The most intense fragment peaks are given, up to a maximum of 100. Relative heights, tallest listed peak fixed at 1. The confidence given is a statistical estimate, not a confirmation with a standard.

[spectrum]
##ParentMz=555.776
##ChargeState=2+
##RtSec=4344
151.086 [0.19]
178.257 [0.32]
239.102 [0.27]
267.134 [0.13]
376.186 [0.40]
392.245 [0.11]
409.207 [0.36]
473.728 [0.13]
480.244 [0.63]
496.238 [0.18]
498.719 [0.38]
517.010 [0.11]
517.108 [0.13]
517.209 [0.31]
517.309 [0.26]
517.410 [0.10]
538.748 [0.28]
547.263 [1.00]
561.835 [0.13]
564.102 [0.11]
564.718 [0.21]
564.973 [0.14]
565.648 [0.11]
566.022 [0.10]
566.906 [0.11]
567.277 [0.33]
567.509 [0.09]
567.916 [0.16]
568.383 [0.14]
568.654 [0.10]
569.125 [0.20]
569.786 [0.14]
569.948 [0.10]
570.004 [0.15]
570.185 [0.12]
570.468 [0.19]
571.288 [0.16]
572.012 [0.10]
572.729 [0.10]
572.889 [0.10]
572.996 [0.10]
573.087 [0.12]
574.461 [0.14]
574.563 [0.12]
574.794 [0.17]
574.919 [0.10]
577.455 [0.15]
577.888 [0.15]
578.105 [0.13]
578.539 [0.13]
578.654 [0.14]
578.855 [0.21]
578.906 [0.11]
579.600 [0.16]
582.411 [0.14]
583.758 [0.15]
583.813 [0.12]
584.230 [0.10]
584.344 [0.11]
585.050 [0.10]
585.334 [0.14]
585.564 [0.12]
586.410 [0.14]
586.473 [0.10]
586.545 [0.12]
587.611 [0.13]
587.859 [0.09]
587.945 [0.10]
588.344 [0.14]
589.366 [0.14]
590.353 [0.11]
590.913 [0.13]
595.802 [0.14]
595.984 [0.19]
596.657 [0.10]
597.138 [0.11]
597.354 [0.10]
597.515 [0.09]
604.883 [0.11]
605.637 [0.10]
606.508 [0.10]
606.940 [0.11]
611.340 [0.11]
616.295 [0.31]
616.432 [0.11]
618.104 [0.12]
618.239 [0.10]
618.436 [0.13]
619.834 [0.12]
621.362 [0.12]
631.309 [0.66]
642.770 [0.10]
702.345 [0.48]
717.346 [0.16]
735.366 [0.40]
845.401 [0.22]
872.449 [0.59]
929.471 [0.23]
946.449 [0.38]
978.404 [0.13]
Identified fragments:
y2 239.102
b3 376.186
y4 409.207
y5 480.244
precursor-17(2+) 547.263
y6 567.277
b6 631.309
b7 702.345
y8 735.366
b9 872.449
b10 929.471
Candidate: FLDPASAGIGY (prob. 0.99)
PTMs: none
Formula: C52H75N11O16
Theoretical neutral mass: 1109.5393 Da
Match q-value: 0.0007
From protein: Rho GTPase-activating protein 35 (ARHGAP35, Q9NRY4)
Position in protein: 732-742
Taxon: Homo sapiens
Order taken from the database: F1-D3, P4-A5, G8-I9

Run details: Taxon: Homo sapiens. Recorded for this sample: material: brain tumor tissue; clinical group: medulloblastoma; extract: HLA class I immunoprecipitation (W6/32). These peptides were analyzed without prior protease digestion. Instrument used: Orbitrap Fusion Lumos. Fragmentation used: CID.